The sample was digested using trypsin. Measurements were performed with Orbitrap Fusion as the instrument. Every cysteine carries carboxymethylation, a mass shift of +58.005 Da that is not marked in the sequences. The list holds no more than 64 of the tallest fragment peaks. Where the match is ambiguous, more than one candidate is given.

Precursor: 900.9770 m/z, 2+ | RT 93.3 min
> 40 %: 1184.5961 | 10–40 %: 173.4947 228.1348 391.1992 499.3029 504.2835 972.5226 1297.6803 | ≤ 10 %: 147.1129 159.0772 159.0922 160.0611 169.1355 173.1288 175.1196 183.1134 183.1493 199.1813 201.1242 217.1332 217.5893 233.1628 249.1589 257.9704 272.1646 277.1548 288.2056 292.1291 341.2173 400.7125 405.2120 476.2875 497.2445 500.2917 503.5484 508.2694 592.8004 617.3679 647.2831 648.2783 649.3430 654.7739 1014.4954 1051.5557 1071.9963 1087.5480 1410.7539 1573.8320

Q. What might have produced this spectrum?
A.
1. VQYLLPDGSTLDVGPAR (99%)

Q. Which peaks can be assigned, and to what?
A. 175.1196 y1, 228.1348 b2, 249.1589 int(YL-CO), 277.1548 int(YL), 292.1291 int(QY), 391.1992 b3, 405.2120 int(QYL), 476.2875 a4, 499.3029 y5, 504.2835 b4, 592.8004 y12++, 617.3679 b5, 649.3430 y13++, 972.5226 y10, 1087.5480 y11, 1184.5961 y12, 1297.6803 y13, 1410.7539 y14, 1573.8320 y15

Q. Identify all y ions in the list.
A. y1, y5, y10, y11, y12, y13, y14 and y15.

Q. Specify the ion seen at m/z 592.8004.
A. The identity of the m/z 592.8004 peak is y12++: the last 12 residues (PDGSTLDVGPAR), charge 2+.

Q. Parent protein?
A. Beta-centractin (A0A8D0Q9M1), residues 295 to 311; number of other genes with the same peptide: 19.

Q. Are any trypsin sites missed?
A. None were missed.